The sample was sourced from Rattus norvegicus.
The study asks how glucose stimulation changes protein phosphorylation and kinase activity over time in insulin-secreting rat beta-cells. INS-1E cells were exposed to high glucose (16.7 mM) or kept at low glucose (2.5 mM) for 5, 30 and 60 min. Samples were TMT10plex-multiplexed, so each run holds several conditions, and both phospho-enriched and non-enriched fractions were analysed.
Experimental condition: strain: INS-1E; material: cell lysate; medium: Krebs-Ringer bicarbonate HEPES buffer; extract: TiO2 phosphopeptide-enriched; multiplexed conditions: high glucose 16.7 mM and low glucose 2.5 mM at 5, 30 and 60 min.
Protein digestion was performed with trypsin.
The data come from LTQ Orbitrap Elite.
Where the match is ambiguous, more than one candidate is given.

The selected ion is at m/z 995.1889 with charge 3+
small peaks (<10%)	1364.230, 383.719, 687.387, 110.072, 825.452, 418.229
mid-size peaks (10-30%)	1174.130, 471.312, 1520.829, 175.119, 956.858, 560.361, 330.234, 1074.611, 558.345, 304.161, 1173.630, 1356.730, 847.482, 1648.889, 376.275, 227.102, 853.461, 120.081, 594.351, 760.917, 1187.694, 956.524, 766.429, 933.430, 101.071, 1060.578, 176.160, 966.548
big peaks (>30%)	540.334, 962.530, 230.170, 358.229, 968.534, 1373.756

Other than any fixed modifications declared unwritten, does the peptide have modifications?
Yes (a TMT 6/10/11-plex tag on the N-terminus, phosphorylation on S3 and a TMT 6/10/11-plex tag on K19).

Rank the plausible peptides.
(tmt)-QLS(ph)PESLGTLQFGELNLGK(tmt)EER [confident, 99%]

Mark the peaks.
175.12 y1 +R; 304.16 y2 +E; 847.48 y5 +GK(tmt)E; 1074.61 y7 +NL; 1187.69 y8 +L; 594.35 y8++; 1373.76 y10 +GE; 687.39 y10++; 1520.83 y11 +F; 760.92 y11++; 1648.89 y12 +Q; 1060.58 y17++; 1173.63 y19++ +PE; 358.23 b1 +(tmt)-Q; 471.31 b2 +L; 1356.73 y10-NH3; 540.33 b3-H3PO4; 766.43 b5-H3PO4; 853.46 b6-H3PO4; 933.43 b6-H2O; 966.55 b7-H3PO4; 330.23 a1; 962.53 precursor-H3PO4+++; 227.10 internal PE; 101.07 immonium Q; 120.08 immonium F; 230.17 intact tag; 1174.13 y19++ isotope